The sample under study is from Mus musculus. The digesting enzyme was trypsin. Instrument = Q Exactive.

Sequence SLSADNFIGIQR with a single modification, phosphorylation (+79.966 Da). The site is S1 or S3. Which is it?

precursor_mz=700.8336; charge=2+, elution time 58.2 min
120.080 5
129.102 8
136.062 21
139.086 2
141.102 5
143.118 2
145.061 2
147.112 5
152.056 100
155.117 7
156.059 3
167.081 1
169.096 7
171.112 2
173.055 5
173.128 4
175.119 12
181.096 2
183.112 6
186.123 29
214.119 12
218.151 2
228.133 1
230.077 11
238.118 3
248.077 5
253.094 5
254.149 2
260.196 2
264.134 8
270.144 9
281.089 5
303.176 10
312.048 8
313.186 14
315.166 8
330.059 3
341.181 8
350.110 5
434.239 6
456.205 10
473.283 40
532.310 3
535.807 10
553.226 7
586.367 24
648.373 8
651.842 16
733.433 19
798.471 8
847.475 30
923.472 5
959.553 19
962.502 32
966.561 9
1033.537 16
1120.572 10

The modification is assigned to S1: S[Phospho]LSADNFIGIQR. Localization to S1 is in line with b2+ at 281.089 and y10+ at 1120.572; localization to S3 is not.

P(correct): 0.99
Peak annotations: 120.080 imm(F) | 143.118 int IG-CO | 171.112 int IG | 175.119 y1+ | 183.112 b2-H3PO4+ | 230.077 int DN | 253.094 a2+ | 270.144 b3-H3PO4+ | 281.089 b2+ | 303.176 y2+ | 341.181 b4-H3PO4+ | 350.110 b3-H2O+ | 456.205 b5-H3PO4+ | 473.283 y4+ | 586.367 y5+ | 651.842 p-H3PO4++ | 733.433 y6+ | 847.475 y7+ | 962.502 y8+ | 1033.537 y9+ | 1120.572 y10+